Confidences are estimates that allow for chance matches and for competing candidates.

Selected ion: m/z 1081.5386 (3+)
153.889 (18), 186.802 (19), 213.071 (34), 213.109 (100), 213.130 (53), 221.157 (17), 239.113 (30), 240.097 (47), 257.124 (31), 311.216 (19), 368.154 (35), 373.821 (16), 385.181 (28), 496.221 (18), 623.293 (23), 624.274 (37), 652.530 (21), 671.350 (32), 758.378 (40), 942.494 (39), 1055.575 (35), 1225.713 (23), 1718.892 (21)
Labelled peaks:
- 671.35: y6
- 758.38: y7 +S
- 942.49: y9 +AL
- 1055.58: y10 +L
- 1225.71: y12 +AV
- 257.12: b2 +QQ
- 385.18: b3 +Q
- 239.11: b2-H2O
- 240.10: b2-NH3
- 368.15: b3-NH3
- 496.22: b4-NH3
- 623.29: b5-H2O
- 624.27: b5-NH3
Peptide candidates:
1. QQQQQQQQQQQQQQHSAVLALSPSQSPR (very likely)
Elemental formula: C132H216N48O48
Precursor error: +0.1 ppm
Share of listed intensity explained: 57%
Species: Homo sapiens
Neutral mass: 3241.594 Da

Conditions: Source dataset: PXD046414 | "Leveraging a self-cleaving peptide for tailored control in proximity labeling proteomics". This sample is of Homo sapiens origin. The sample: material: cells; extract: streptavidin pull-down of biotinylated proteins. Proteolysis: trypsin. Measured on Q Exactive HF. Peaks come from MaxQuant's processed lists, in which most multiply charged fragments are given as 1+.